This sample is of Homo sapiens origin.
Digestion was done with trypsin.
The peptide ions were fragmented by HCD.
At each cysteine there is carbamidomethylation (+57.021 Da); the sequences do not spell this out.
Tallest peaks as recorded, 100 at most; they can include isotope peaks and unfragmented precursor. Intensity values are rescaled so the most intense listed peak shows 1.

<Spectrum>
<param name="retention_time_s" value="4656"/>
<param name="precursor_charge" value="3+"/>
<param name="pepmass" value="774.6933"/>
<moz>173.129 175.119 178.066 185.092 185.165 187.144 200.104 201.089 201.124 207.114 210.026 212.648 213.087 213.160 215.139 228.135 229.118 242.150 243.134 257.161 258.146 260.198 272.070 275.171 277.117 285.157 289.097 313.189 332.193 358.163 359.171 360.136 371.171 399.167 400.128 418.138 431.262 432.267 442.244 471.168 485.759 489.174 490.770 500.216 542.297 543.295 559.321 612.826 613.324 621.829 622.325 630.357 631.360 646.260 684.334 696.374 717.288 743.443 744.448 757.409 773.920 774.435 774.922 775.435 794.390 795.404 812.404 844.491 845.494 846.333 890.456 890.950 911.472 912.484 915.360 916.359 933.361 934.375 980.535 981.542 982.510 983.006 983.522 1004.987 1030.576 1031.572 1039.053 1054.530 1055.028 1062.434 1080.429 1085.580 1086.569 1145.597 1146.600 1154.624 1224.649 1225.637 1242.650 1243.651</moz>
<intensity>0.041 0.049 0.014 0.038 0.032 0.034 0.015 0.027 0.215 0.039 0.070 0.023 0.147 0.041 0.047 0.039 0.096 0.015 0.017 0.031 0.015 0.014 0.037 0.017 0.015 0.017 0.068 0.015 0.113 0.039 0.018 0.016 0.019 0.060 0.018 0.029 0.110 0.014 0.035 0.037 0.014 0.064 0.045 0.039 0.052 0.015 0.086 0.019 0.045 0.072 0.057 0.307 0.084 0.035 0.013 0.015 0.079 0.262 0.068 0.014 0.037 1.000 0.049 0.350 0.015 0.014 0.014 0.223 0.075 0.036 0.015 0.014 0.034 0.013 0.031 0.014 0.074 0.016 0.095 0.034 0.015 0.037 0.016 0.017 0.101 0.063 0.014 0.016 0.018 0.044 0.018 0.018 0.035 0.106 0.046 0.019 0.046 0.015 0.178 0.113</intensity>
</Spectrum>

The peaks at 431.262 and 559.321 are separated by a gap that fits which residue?
The spacing of 128.059 matches glutamine (Q), whose residue mass is 128.059.

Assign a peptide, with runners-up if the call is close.
1) DIECQAESFPN[Deamidated]WTLAQVGQK (0.99)

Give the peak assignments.
int. PN[Deamidated]-CO at 185.092, int. TL-CO at 187.144, int. QA at 200.104, int. AE at 201.089, a2 at 201.124, int. PN[Deamidated] at 213.087, int. TL at 215.139, int. QV at 228.135, b2 at 229.118, int. IE at 243.134, y2-H2O at 257.161, y2-NH3 at 258.146, y2 at 275.171, int. QVG at 285.157, int. CQ at 289.097, int. LAQ at 313.189, y3 at 332.193, b3 at 358.163, int. CQA at 360.136, int. PN[Deamidated]W at 399.167, int. ECQ-H2O at 400.128, int. ECQ at 418.138, y4 at 431.262, y4 M+1 at 432.267, int. ECQA at 489.174, int. PN[Deamidated]WT at 500.216, y5-NH3 at 542.297, y5-NH3 M+1 at 543.295, y5 at 559.321, y11-H2O^2 at 612.826, y11^2 at 621.829, y11^2 M+1 at 622.325, y6 at 630.357, y6 M+1 at 631.360, int. PN[Deamidated]WTLA at 684.334, b6 at 717.288, y7 at 743.443, y7 M+1 at 744.448, y14-H2O^2 at 794.390, y8 at 844.491, y8 M+1 at 845.494, b7 at 846.333, b8-H2O at 915.360, b8-H2O M+1 at 916.359, b8 at 933.361, y9 at 1030.576, y9 M+1 at 1031.572, b9 at 1080.429, y10 at 1145.597, y10 M+1 at 1146.600, y11-H2O at 1224.649, y11 at 1242.650, y11 M+1 at 1243.651

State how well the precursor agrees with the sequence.
Calculated m/z 774.6951 implies an error of -2.3 ppm.